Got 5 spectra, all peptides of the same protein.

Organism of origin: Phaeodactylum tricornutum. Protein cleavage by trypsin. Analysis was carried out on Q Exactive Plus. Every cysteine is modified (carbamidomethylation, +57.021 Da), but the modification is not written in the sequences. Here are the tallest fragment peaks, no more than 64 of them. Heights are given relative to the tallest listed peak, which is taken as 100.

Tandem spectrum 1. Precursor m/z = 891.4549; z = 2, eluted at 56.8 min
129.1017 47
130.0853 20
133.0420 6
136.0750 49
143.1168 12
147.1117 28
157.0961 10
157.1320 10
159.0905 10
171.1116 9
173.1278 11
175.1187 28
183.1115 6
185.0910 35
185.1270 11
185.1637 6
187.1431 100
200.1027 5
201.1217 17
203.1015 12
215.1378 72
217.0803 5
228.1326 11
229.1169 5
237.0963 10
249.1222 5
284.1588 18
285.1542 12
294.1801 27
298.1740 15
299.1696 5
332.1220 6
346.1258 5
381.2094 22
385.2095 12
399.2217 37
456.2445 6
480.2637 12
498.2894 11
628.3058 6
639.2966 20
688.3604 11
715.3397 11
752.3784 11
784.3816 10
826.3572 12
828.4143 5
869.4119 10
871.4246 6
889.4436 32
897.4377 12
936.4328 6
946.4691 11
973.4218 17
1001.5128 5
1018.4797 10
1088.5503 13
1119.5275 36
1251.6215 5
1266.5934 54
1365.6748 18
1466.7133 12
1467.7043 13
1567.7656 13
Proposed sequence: TLTTVFTEHLSEEFK
Est. probability: 0.99
Annotation: 129.1017 -> y1-H2O; 130.0853 -> y1-NH3; 147.1117 -> y1; 173.1278 -> TV-CO internal; 183.1115 -> TV-H2O internal; 185.0910 -> TT-H2O internal; 187.1431 -> a2; 201.1217 -> TV internal; 203.1015 -> TT internal; 215.1378 -> b2; 217.0803 -> SE internal; 249.1222 -> FT internal; 294.1801 -> y2; 298.1740 -> b3-H2O; 346.1258 -> SEE internal; 399.2217 -> b4-H2O; 498.2894 -> b5-H2O; 639.2966 -> y5; 752.3784 -> y6; 784.3816 -> y13++; 871.4246 -> y7-H2O; 889.4436 -> y7; 1018.4797 -> y8; 1119.5275 -> y9; 1266.5934 -> y10; 1365.6748 -> y11; 1466.7133 -> y12; 1467.7043 -> y12 M+1; 1567.7656 -> y13

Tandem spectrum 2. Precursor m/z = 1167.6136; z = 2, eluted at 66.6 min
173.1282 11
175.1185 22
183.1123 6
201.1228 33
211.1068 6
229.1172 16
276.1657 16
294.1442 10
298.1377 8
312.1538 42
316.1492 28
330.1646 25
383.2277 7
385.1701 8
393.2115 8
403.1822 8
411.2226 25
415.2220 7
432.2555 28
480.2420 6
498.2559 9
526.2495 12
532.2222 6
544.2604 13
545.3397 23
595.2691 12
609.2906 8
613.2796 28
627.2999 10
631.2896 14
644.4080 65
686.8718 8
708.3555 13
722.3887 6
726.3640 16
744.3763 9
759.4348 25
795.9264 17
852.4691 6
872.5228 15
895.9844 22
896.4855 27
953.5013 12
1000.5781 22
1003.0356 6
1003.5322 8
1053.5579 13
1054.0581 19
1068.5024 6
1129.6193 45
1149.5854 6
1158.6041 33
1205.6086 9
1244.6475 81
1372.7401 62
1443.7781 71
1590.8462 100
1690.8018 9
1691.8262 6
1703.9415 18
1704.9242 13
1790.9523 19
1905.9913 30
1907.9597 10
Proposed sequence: EVTVDSIFAKDEQIDVLGVTR
Est. probability: 0.99
Annotation: 175.1185 -> y1; 201.1228 -> a2; 211.1068 -> b2-H2O; 229.1172 -> b2; 276.1657 -> y2; 298.1377 -> TVD-H2O internal; 312.1538 -> b3-H2O; 316.1492 -> TVD internal; 330.1646 -> b3; 403.1822 -> TVDS internal; 411.2226 -> b4-H2O; 432.2555 -> y4; 526.2495 -> b5-H2O; 544.2604 -> b5; 545.3397 -> y5; 613.2796 -> b6-H2O; 631.2896 -> b6; 644.4080 -> y6; 686.8718 -> y12++; 722.3887 -> y13++; 726.3640 -> b7-H2O; 744.3763 -> b7; 759.4348 -> y7; 795.9264 -> y14++; 852.4691 -> y15++; 872.5228 -> y8; 895.9844 -> y16++; 896.4855 -> y16++ M+1; 953.5013 -> y17++; 1000.5781 -> y9; 1003.0356 -> y18++; 1003.5322 -> y18++ M+1; 1053.5579 -> y19++; 1054.0581 -> y19++ M+1; 1129.6193 -> y10; 1158.6041 -> precursor-H2O++; 1205.6086 -> b11; 1244.6475 -> y11; 1372.7401 -> y12; 1443.7781 -> y13; 1590.8462 -> y14; 1690.8018 -> b15; 1703.9415 -> y15; 1790.9523 -> y16; 1905.9913 -> y17

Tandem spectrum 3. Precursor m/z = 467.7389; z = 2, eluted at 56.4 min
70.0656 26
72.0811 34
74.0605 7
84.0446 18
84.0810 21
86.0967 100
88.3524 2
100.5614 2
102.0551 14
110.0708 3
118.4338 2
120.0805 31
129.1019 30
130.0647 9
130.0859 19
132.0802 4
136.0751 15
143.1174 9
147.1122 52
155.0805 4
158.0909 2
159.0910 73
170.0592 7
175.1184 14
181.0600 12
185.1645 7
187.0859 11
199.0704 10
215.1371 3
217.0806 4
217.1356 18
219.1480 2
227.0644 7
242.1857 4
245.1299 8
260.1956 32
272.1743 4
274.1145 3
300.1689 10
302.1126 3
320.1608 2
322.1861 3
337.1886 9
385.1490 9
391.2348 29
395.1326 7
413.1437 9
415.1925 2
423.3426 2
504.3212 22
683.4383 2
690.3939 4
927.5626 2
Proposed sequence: EDWLMLK
Est. probability: 0.98
Annotation: 84.0446 -> E-H2O immonium; 84.0810 -> K-NH3 immonium; 86.0967 -> L/I immonium; 102.0551 -> a1; 129.1019 -> y1-H2O; 130.0859 -> y1-NH3; 147.1122 -> y1; 159.0910 -> W immonium; 217.0806 -> a2; 217.1356 -> LM-CO internal; 227.0644 -> b2-H2O; 242.1857 -> y2-H2O; 245.1299 -> LM internal; 260.1956 -> y2; 272.1743 -> WL-CO internal; 300.1689 -> WL internal; 302.1126 -> DW internal; 337.1886 -> y5-NH3++; 391.2348 -> y3; 413.1437 -> b3-H2O; 415.1925 -> DWL internal; 504.3212 -> y4; 690.3939 -> y5

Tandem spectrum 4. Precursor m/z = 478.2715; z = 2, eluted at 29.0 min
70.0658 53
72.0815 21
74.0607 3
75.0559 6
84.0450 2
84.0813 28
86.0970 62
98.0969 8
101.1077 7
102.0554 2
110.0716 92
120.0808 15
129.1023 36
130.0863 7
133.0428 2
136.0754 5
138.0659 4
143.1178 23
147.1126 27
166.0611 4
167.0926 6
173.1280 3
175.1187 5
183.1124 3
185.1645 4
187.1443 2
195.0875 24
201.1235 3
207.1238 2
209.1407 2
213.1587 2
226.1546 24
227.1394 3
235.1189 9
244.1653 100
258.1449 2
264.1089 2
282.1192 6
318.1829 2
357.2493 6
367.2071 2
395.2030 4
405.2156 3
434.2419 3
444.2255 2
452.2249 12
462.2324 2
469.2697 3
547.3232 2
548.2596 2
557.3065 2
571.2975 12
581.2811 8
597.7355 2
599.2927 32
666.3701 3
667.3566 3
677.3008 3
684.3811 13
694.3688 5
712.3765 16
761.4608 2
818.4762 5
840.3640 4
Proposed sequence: HGSLGFLPK
Est. probability: 0.99
Annotation: 70.0658 -> P immonium; 84.0813 -> K-NH3 immonium; 86.0970 -> L/I immonium; 101.1077 -> K immonium; 110.0716 -> H immonium; 120.0808 -> F immonium; 129.1023 -> y1-H2O; 130.0863 -> y1-NH3; 147.1126 -> y1; 167.0926 -> a2; 173.1280 -> SL-CO internal; 183.1124 -> SL-H2O internal; 195.0875 -> b2; 201.1235 -> SL internal; 226.1546 -> y2-H2O; 227.1394 -> y2-NH3; 244.1653 -> y2; 258.1449 -> GSL internal; 264.1089 -> b3-H2O; 282.1192 -> b3; 318.1829 -> LGF internal; 357.2493 -> y3; 367.2071 -> a4; 395.2030 -> b4; 405.2156 -> b8++; 452.2249 -> b5; 469.2697 -> precursor-H2O++; 571.2975 -> a6; 581.2811 -> b6-H2O; 599.2927 -> b6; 684.3811 -> a7; 694.3688 -> b7-H2O; 712.3765 -> b7; 761.4608 -> y7; 818.4762 -> y8

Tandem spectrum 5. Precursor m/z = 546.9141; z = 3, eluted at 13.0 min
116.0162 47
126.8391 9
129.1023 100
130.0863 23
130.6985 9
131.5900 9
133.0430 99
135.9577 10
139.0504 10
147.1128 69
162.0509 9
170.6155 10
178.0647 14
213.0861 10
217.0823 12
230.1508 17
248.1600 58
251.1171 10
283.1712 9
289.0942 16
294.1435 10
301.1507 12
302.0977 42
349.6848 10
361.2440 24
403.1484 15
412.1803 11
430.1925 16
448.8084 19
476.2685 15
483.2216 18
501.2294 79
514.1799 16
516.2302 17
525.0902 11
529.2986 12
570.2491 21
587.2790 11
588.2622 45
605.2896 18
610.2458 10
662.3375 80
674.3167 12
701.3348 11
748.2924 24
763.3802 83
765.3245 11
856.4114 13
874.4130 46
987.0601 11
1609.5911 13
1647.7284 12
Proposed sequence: KGDEASCQTDADLTK
Est. probability: 0.99
Annotation: 129.1023 -> y1-H2O; 130.0863 -> y1-NH3; 133.0430 -> C(cam) immonium; 147.1128 -> y1; 217.0823 -> TD internal; 230.1508 -> y2-H2O; 248.1600 -> y2; 251.1171 -> b5++; 289.0942 -> CQ internal; 301.1507 -> b3; 302.0977 -> GDE internal; 361.2440 -> y3; 403.1484 -> DEAS internal; 412.1803 -> b4-H2O; 430.1925 -> b4; 476.2685 -> y4; 483.2216 -> b5-H2O; 501.2294 -> b5; 529.2986 -> y5-H2O; 570.2491 -> b6-H2O; 588.2622 -> b6; 662.3375 -> y6; 748.2924 -> b7; 763.3802 -> y7; 874.4130 -> y8-NH3

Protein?
60S ribosomal protein L3 (PHATR_13361, B5Y405).

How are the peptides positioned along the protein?
HGSLGFLPK (10-18), TLTTVFTEHLSEEFK (100-114), EVTVDSIFAKDEQIDVLGVTR (202-222), KGDEASCQTDADLTK (288-302), EDWLMLK (319-325).

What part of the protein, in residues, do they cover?
Of the 389 residues in the protein, the peptides cover 67, or 17%.